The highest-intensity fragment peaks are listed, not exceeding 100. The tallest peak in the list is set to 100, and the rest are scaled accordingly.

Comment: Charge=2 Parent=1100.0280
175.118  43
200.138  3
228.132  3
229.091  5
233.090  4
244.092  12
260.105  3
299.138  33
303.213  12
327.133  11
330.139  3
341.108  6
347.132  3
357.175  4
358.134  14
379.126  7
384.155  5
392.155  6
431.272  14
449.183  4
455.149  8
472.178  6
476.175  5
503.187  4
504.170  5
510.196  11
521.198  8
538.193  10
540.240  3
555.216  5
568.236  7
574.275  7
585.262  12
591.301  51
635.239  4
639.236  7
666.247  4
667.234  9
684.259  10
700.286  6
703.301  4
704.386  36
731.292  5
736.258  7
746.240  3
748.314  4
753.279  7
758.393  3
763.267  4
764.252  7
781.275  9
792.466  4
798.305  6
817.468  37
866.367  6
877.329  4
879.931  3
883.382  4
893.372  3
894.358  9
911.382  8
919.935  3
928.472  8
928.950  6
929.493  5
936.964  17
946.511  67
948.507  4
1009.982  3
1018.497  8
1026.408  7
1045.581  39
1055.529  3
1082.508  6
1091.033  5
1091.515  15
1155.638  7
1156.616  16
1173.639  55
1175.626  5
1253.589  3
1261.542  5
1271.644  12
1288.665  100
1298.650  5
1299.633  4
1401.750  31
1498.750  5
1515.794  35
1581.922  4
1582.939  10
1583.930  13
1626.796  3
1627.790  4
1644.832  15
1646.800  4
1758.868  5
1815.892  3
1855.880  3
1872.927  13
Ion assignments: 1288.665 is y10 | 946.511 is y7 | 1173.639 is y9 | 591.301 is y4 | 175.118 is y1 | 1045.581 is y8 | 817.468 is y6 | 704.386 is y5 | 1515.794 is y12 | 299.138 is a2 | 1401.750 is y11 | 936.964 is y16^2 | 1156.616 is y9-17 | 1644.832 is y13 | 1091.515 is parent-17^2 | 431.272 is y3 | 358.134 is NEN internal | 1872.927 is y16 | 244.092 is NE internal | 1271.644 is y10-17 | 303.213 is y2 | 327.133 is b2 | 538.193 is b5-17 | 684.259 is b6 | 667.234 is b6-17 | 781.275 is b7-17 | 894.358 is b8-17 | 1018.497 is y17^2 | 911.382 is b8 | 1026.408 is b9 | 1155.638 is y9-18 | 574.275 is y4-17 | 798.305 is b7 | 392.155 is YGGN internal | 1498.750 is y12-17 | 1091.033 is parent-18^2 | 929.493 is y7-17 | 384.155 is b3 | 1758.868 is y14 | 229.091 is GGN internal | 555.216 is b5 | 666.247 is b6-18 | 357.175 is ENI internal | 1627.790 is y13-17 | 758.393 is y12^2 | 1855.880 is y16-17 | 228.132 is NI internal | 893.372 is b8-18 | 879.931 is y14^2 | 1009.982 is y17-17^2 | 200.138 is NI-28 internal | 1815.892 is y15
Proposed sequence: YYGGNENIDQVELLC(cam)QKR, 0.99
Modified residues: carbamidomethylation on C15; Elemental formula: C94H147N27O32S; Theoretical neutral mass: 2198.0426 Da; Error: -0.5 ppm; Matched intensity: 76%; Cleavages seen: 17 of 17; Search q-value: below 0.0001; Organism: Phaeodactylum tricornutum; Observed mass: 2198.041 Da; Residues the ladder does not order: none

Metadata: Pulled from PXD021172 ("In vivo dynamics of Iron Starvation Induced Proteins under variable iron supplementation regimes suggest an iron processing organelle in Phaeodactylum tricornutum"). The biological source of the sample is Phaeodactylum tricornutum. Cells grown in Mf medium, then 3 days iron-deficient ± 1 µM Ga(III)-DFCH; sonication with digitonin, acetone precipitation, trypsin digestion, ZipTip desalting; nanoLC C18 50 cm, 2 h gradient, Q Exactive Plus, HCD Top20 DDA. Digestion protease: trypsin. Instrument: Q Exactive Plus.